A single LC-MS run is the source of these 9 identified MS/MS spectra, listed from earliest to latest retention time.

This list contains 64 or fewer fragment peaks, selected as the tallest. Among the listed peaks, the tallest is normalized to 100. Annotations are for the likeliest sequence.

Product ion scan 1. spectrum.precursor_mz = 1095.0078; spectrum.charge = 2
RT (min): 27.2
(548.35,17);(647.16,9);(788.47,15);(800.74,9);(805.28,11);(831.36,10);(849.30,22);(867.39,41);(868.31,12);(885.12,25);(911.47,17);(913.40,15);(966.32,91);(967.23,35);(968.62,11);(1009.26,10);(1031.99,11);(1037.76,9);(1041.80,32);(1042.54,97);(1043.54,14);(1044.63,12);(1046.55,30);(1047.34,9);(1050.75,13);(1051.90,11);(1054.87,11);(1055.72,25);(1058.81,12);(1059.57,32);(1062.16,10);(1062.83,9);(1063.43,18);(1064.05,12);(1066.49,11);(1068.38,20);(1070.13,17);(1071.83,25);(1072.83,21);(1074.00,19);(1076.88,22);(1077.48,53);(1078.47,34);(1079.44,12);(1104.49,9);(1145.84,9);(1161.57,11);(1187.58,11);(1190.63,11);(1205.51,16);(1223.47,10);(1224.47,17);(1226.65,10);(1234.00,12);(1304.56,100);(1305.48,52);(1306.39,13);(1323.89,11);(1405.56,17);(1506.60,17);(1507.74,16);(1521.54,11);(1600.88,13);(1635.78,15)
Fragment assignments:
ion	m/z
y9+	966.32
y12+	1304.56
y13+	1405.56
y14+	1506.60
y15+	1635.78
b8+	885.12
b11+	1223.47
b14+	1521.54
b8-H2O+	867.39
b11-H2O+	1205.51
b8-H2O+ 13C	868.31
y9+ 13C	967.23
y12+ 13C	1305.48
y14+ 13C	1507.74
Matches:
  TGM[Oxidation]FTETTPIQPNSPYSSSK, highly likely, 90%

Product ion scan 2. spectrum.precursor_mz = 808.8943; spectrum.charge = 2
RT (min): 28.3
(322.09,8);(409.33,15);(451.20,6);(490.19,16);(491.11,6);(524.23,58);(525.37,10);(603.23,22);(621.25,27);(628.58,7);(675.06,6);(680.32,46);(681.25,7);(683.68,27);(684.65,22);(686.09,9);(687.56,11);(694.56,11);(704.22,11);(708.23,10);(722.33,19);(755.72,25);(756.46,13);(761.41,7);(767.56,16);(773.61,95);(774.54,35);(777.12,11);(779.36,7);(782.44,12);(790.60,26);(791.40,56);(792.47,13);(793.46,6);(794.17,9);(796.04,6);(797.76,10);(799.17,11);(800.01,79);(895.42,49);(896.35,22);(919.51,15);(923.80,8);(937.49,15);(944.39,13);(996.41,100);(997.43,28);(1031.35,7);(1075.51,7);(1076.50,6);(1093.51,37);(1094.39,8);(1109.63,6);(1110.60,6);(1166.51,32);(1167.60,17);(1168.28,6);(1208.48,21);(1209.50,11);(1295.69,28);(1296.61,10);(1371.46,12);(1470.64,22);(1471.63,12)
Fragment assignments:
ion	m/z
y3+	409.33
y4+	524.23
y6+	680.32
y8+	895.42
y9+	996.41
y10+	1109.63
y11+	1166.51
y12+	1295.69
b3+	322.09
b4+	451.20
b6+	621.25
b7+	722.33
b9+	937.49
b11+	1093.51
b12+	1208.48
b13+	1371.46
b14+	1470.64
y14-H2O++	756.46
b5-H2O+	490.19
b6-H2O+	603.23
b7-H2O+	704.22
b11-H2O+	1075.51
y7-NH3+ or b8-H2O+	791.40
prec-H2O++	800.01
y4+ 13C	525.37
y6+ 13C	681.25
y8+ 13C	896.35
y9+ 13C	997.43
b11+ 13C	1094.39
y11+ 13C	1167.60
b12+ 13C	1209.50
y12+ 13C	1296.61
b14+ 13C	1471.63
Matches:
  SYAEGLTSQGVDYVK, almost certain, 99%

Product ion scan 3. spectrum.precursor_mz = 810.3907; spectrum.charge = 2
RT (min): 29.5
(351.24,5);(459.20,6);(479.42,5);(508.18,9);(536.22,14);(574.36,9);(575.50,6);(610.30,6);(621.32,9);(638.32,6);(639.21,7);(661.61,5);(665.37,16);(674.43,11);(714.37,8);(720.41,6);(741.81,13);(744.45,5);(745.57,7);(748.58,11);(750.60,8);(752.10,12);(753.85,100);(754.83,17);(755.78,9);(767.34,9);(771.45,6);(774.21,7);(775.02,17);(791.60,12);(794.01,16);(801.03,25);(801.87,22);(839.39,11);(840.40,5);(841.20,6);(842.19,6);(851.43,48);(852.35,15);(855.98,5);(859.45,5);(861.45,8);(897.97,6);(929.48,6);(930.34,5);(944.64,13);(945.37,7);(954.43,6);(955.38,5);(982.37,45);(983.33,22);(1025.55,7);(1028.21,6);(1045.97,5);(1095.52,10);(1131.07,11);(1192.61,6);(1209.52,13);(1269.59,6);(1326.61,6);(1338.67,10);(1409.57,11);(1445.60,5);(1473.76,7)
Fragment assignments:
ion	m/z
y3+	351.24
y5+	536.22
y6+	665.37
y8+	851.43
y9+	982.37
y10+	1095.52
y11+	1209.52
y12+	1338.67
y13+	1409.57
y14++	753.85
b6+	638.32
b9+	955.38
b12+	1269.59
b13+	1326.61
b14+	1473.76
b5-NH3+	508.18
b6-NH3+	621.32
a6+	610.30
a14+	1445.60
y8+ 13C	852.35
y9+ 13C	983.33
Matches:
  IPAENLMGEEGQGFK, almost certain, 99%

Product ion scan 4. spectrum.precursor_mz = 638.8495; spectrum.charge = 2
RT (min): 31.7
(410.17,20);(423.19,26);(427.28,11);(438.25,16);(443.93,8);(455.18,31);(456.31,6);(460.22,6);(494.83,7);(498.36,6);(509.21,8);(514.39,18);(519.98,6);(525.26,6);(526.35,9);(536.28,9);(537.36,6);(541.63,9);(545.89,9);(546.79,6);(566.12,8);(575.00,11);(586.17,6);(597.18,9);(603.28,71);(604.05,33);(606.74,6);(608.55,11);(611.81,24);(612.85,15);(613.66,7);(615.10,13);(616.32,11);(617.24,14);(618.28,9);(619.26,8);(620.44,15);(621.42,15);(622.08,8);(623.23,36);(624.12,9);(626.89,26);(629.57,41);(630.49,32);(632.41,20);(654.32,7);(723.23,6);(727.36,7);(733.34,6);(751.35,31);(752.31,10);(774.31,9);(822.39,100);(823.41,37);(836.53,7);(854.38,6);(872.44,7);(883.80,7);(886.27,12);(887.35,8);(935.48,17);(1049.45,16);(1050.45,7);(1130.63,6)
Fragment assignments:
ion	m/z
y3+	423.19
y4+	536.28
y5+	623.23
y6+	751.35
y7+	822.39
y8+	935.48
y9+	1049.45
y9++	525.26
y10++	575.00
y11++	603.28
b5+	455.18
b6+	526.35
b7+	654.32
b9+	854.38
y6-H2O+	733.34
b5-NH3+	438.25
b6-NH3+	509.21
b9-H2O+	836.53
a5+	427.28
prec-H2O++	629.57
b5+ 13C	456.31
y5+ 13C	624.12
y6+ 13C	752.31
y7+ 13C	823.41
y9+ 13C	1050.45
Matches:
  AGVNIAQSIFEK, almost certain, 99%

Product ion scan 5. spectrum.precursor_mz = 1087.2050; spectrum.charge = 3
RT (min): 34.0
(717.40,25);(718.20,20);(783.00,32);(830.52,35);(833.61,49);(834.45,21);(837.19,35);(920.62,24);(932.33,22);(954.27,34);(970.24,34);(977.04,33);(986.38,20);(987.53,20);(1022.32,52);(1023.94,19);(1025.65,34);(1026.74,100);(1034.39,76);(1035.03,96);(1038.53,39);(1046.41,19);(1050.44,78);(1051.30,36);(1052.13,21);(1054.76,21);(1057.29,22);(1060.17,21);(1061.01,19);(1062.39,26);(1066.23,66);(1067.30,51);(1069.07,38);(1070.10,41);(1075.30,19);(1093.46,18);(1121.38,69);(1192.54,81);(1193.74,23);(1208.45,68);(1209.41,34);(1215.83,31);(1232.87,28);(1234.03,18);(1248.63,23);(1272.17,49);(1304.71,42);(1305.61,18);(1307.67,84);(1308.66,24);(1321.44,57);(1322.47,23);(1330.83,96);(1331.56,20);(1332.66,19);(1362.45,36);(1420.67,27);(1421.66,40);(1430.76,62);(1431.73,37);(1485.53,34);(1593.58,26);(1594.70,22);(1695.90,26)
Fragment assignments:
ion	m/z
y7+	717.40
y8+	830.52
y10+	1050.44
y11+	1121.38
y12+	1192.54
y14+	1420.67
y16+	1695.90
y18++	970.24
y19++	1026.74
y25++	1304.71
y26++	1362.45
y27++	1430.76
y27+++	954.27
b8+	837.19
b10+	1022.32
b11+	1093.46
b12+	1208.45
b13+	1321.44
b15++	783.00
b17++	920.62
b18++	977.04
b19++	1034.39
b20++	1070.10
b23++	1215.83
b24++	1272.17
b28++	1485.53
b30+++	1038.53
b11-H2O+ or y20-H2O++	1075.30
y13+ or b25++	1307.67
y10+ 13C	1051.30
y12+ 13C	1193.74
b12+ 13C	1209.41
b13+ 13C	1322.47
Matches:
  SVNVHDNANAADIKDFQIDAAGYLAQVQSGK, almost certain, 99%

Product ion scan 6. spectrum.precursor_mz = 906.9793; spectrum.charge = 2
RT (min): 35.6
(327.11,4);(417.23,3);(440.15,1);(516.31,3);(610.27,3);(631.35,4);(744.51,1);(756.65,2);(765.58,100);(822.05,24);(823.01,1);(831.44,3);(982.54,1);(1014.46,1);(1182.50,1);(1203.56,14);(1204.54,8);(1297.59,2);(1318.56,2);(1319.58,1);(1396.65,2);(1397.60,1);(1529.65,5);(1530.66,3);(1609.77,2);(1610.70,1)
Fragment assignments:
ion	m/z
y5+	417.23
y6+	516.31
y7+	631.35
y9+	831.44
y12+	1203.56
y15+	1529.65
y15++	765.58
y16++	822.05
b6+	610.27
b9+	982.54
b11+	1182.50
b12+	1297.59
b13+	1396.65
b16+	1609.77
y12+ 13C	1204.54
b13+ 13C	1397.60
y15+ 13C	1530.66
b16+ 13C	1610.70
Matches:
  GILPNDPFQSIDVGGVGK, almost certain, 99%

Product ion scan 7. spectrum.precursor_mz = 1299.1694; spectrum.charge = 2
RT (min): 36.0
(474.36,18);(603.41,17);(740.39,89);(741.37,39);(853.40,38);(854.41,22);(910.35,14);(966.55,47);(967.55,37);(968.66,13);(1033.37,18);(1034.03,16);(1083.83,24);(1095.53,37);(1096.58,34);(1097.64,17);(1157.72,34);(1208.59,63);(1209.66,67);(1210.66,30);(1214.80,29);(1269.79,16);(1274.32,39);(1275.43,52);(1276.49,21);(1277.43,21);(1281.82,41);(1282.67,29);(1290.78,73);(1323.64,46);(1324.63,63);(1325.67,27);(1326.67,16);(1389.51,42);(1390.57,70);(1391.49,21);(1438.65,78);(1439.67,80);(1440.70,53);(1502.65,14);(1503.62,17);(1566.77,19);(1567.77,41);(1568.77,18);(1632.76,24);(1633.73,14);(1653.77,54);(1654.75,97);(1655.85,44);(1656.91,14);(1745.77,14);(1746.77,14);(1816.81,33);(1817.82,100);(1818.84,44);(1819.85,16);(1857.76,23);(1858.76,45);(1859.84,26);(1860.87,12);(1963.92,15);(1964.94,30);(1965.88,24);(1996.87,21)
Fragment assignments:
ion	m/z
y4+	474.36
y5+	603.41
y6+	740.39
y7+	853.40
y8+	966.55
y9+	1095.53
y10+	1208.59
y11+	1323.64
y12+	1438.65
y13+	1566.77
y14+	1653.77
y15+	1816.81
y16+	1963.92
b12+	1389.51
b13+	1502.65
b16+	1857.76
y6+ 13C	741.37
y7+ 13C	854.41
y8+ 13C	967.55
y12+ 13C	1439.67
Matches:
  GNLFTTFYSKDDIELIHESVLR, almost certain, 99%

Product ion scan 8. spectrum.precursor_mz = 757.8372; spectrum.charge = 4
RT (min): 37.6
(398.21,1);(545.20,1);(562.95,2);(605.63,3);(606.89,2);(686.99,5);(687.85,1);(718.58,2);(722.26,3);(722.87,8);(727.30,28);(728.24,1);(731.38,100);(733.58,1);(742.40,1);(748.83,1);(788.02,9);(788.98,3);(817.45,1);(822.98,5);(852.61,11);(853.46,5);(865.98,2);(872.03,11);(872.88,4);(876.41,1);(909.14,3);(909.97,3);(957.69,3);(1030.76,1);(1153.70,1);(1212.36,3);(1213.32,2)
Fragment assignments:
ion	m/z
y12++	722.26
y13++	788.02
y14++	852.61
y18+++	731.38
y21+++	872.03
b6+	562.95
b7+	722.87
b11+	1212.36
b13++	727.30
b13-H2O++	718.58
b11+ 13C	1213.32
Matches:
  GTGSIFC[Carbamidomethyl]DMNELEMAYFNHDVELHAK, highly likely, 90%

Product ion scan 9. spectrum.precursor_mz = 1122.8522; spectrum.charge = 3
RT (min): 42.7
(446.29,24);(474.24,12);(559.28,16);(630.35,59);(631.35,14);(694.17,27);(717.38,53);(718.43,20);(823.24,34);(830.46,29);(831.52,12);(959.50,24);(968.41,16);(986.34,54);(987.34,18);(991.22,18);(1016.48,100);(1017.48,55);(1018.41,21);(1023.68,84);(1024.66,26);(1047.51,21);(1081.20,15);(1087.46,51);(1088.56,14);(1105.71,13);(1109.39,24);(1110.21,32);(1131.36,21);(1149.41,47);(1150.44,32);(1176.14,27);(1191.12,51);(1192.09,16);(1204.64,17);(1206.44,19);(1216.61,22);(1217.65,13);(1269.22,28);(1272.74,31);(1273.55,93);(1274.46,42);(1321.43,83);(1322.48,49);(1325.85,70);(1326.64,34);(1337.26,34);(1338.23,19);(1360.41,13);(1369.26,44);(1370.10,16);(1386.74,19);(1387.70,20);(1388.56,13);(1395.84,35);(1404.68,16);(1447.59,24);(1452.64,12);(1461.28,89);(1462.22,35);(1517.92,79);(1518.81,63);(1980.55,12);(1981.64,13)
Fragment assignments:
ion	m/z
y4+	446.29
y5+	559.28
y6+	630.35
y7+	717.38
y8+	830.46
y9+	959.50
y10+	1016.48
y11+	1087.46
y12+	1216.61
y13+	1273.55
y14+	1386.74
y20++	1023.68
y21++	1081.20
y22++	1109.39
y23++	1191.12
y24++	1272.74
y25++	1337.26
y27++	1447.59
b5+	474.24
b7+	694.17
b8+	823.24
b9+	986.34
b10+	1149.41
b11+	1206.44
b12+	1321.43
b18++	991.22
b19++	1047.51
b22++	1176.14
b23++	1204.64
b24++	1269.22
b25++	1325.85
b26++	1369.26
b27++	1404.68
b28++	1461.28
b29++	1517.92
b9-H2O+	968.41
b10-H2O+ or b21-H2O++	1131.36
y6+ 13C	631.35
y7+ 13C	718.43
y8+ 13C	831.52
b9+ 13C	987.34
y10+ 13C	1017.48
y11+ 13C	1088.56
b10+ 13C	1150.44
y12+ 13C	1217.65
y13+ 13C	1274.46
b12+ 13C	1322.48
y14+ 13C	1387.70
Matches:
  SSDLAGYEYYGDPSAC[Carbamidomethyl]MIIGEAGEISALLDAK, almost certain, 99%

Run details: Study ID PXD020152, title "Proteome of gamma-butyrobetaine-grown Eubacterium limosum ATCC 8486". The sample material stems from Eubacterium limosum. Recorded for this sample: strain: ATCC 8486; genome: CP019962.1; material: cells; treatment: gamma-butyrobetaine as growth substrate; dose: 50 mM; medium: defined anaerobic low salt medium. Digestion of the proteins employed trypsin. Instrument of acquisition: Orbitrap Fusion. Expect fragment mass errors of up to 0.5 m/z.